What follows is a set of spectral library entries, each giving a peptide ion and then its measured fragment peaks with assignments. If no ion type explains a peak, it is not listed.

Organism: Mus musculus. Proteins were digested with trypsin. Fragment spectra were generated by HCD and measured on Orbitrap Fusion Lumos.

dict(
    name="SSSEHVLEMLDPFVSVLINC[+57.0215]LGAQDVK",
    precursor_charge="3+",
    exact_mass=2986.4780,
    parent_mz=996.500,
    mass=[1228.543, 1004.478, 1117.576, 617.328, 1230.626, 217.133, 245.128, 147.113, 890.433, 560.300, 344.196, 820.882, 120.081, 869.391, 740.357, 663.302, 1113.529, 627.272, 360.155, 730.402, 246.180, 1000.449, 300.191, 130.086, 187.108, 199.180, 227.175],
    I=[100, 81, 67, 57, 54, 50, 50, 40, 34, 33, 30, 19, 19, 19, 18, 17, 16, 16, 16, 15, 15, 11, 11, 11, 11, 10, 10],
    label=["b11", "y9", "y10", "y6", "y22^2", "int. PF-28", "int. PF", "y1", "y8", "y5", "int. PFV", "b15-18^2", "imm. F", "b8", "b7", "b12^2", "b10", "b6", "int. MLD", "y7", "y2", "b9", "int. SVL", "y1-17", "int. VS", "int. LI-28", "int. LI"]
)
Estimated probability: 99%

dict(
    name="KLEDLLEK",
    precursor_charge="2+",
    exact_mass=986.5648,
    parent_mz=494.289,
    mass=[129.102, 147.113, 859.475, 746.393, 485.774, 130.086, 102.055, 258.145, 276.154, 358.160, 471.243, 617.348, 502.320, 599.340, 841.463, 101.108, 712.423, 242.186, 389.242, 225.159, 469.228, 728.382, 371.226],
    I=[100, 39, 30, 25, 25, 21, 15, 15, 12, 12, 10, 9, 7, 7, 4, 4, 3, 3, 3, 3, 3, 3, 2],
    label=["y1-18", "y1", "y7", "y6", "precursor-17^2", "y1-17", "imm. E", "y2-18", "y2", "int. LED", "int. LEDL", "y5", "y4", "b5", "b7", "a1", "b6", "b2", "y3", "b2-17", "b4-17", "y6-18", "b3"]
)
Estimated probability: 99%

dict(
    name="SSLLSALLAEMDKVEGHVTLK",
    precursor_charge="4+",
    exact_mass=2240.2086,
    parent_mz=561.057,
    mass=[728.874, 270.144, 199.181, 272.160, 785.424, 102.055, 147.076, 175.071, 173.128, 129.102, 921.493, 185.128, 361.245, 785.911, 201.123, 227.175, 920.993, 288.154, 841.959, 693.355, 201.086, 131.082, 654.387, 147.113, 254.149, 385.246, 159.077, 877.473, 1125.642, 563.314, 183.112, 260.197, 157.134, 110.072, 684.345, 173.093, 783.423, 719.871, 130.086, 314.170],
    I=[100, 87, 80, 78, 65, 63, 62, 59, 58, 56, 56, 50, 48, 47, 41, 39, 39, 38, 37, 23, 21, 20, 19, 19, 19, 19, 18, 17, 16, 16, 15, 15, 14, 13, 13, 12, 12, 12, 12, 11],
    label=["y13^2", "b3-18", "int. LL-28", "int. LSA", "y14^2", "imm. E", "a2", "b2", "int. SL-28", "y1-18", "y17^2 13C", "int. AL", "y3", "b15-17^2", "int. SL", "int. LL", "y17^2", "b3", "y15^2", "y12^2", "int. AE", "int. SA-28", "y6", "y1", "int. LSA-18", "int. LLSA", "int. SA", "y16^2", "y10", "y10^2", "int. SL-18", "y2", "int. AL-28", "imm. H", "y12-18^2", "int. AE-28", "y7", "y13-18^2", "y1-17", "int. LAE"]
)
Estimated probability: 99%

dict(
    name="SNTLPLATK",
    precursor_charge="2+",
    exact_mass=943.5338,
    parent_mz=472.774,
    mass=[529.333, 129.102, 147.113, 202.082, 130.086, 743.462, 285.117, 303.129, 319.196, 642.419, 248.160, 185.055, 282.180, 174.086],
    I=[100, 89, 45, 35, 31, 29, 27, 22, 13, 11, 9, 9, 7, 6],
    label=["y5", "y1-18", "y1", "b2", "y1-17", "y7", "b3-18", "b3", "y3", "y6", "y2", "b2-17", "int. PLA", "a2"]
)
Estimated probability: 99%